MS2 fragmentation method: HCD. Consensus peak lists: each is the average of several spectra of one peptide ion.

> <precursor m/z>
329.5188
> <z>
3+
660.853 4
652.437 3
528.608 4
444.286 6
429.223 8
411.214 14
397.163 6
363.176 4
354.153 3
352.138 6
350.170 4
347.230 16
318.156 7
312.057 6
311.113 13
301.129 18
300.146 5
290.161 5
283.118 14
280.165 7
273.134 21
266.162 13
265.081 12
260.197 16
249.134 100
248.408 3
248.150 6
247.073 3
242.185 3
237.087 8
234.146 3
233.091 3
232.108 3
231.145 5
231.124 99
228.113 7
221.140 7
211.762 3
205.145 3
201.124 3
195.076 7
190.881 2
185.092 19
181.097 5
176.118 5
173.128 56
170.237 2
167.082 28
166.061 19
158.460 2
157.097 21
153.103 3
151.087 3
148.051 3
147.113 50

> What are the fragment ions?
y1 +K at 147.113, y2 +L at 260.197, y3 +S at 347.230, y4 +P at 444.286, b2 +KH at 266.162, b3 +Y at 429.223, y2-H2O at 242.185, b2-H2O at 248.150, b2-NH3 at 249.134, b3-H2O at 411.214

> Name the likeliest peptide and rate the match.
KHYNPSLK [near certain]

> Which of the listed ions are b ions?
b2 and b3.

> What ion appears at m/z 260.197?
The peak at m/z 260.197 belongs to y2, i.e. the last 2 residues (LK), charge 1+.